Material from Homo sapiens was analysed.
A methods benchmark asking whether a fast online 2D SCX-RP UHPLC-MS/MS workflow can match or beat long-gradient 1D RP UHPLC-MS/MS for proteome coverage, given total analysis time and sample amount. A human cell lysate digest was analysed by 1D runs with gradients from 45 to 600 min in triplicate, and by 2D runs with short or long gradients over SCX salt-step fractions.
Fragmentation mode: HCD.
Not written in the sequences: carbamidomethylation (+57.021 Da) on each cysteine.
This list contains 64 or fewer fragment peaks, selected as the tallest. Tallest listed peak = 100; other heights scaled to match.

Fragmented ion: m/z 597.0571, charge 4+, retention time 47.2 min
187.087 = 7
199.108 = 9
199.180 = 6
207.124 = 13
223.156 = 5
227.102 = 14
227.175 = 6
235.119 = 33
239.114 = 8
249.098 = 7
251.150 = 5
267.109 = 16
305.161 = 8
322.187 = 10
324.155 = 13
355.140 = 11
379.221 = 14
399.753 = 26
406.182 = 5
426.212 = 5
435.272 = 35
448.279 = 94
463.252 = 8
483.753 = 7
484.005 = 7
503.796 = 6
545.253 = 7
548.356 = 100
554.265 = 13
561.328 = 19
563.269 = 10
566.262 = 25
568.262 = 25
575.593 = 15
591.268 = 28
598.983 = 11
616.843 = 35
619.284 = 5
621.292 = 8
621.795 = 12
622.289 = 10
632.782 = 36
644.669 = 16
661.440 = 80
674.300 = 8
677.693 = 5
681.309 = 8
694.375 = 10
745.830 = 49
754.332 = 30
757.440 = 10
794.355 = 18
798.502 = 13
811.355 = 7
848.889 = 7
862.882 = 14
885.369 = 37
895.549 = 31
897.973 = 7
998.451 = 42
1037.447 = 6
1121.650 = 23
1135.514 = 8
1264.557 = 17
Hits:
* [Gln->pyro-Glu]-QGWVHYMIHEPEPHILLFR - 99%
PTMs: cyclisation to pyroglutamate on the N-terminus; Theoretical neutral mass: 2384.1888 Da; Precursor error: +4.4 ppm; Explained intensity: 87%; Bond coverage: 15 of 18; Measured neutral mass: 2384.199 Da; Stretches of unproven order: Q1-W3, F18-R19
Ions assigned: {"199.108": "int. EP-CO", "199.180": "int. IL-CO", "207.124": "int. PH-CO", "223.156": "int. IH-CO", "227.102": "int. EP", "227.175": "int. IL", "235.119": "int. PH", "239.114": "int. HE-CO", "249.098": "int. HE-H2O", "251.150": "int. IH", "267.109": "int. HE", "305.161": "y2-NH3", "322.187": "y2", "324.155": "int. PEP", "355.140": "b3", "399.753": "y6²⁺", "435.272": "y3", "448.279": "y7²⁺", "463.252": "y11³⁺", "503.796": "y8-H2O²⁺", "545.253": "int. HYMI", "548.356": "y4", "561.328": "y9²⁺", "563.269": "a5", "568.262": "b9²⁺", "575.593": "b14³⁺", "591.268": "b5", "598.983": "y14³⁺", "616.843": "y10-H2O²⁺", "632.782": "b10²⁺", "644.669": "y15³⁺", "661.440": "y5", "677.693": "y16³⁺", "681.309": "b11²⁺", "694.375": "y11²⁺", "745.830": "b12²⁺", "754.332": "b6", "794.355": "b13²⁺", "798.502": "y6", "862.882": "b14²⁺", "885.369": "b7", "895.549": "y7", "897.973": "y14²⁺", "998.451": "b8", "1121.650": "y9", "1135.514": "b9", "1264.557": "b10"}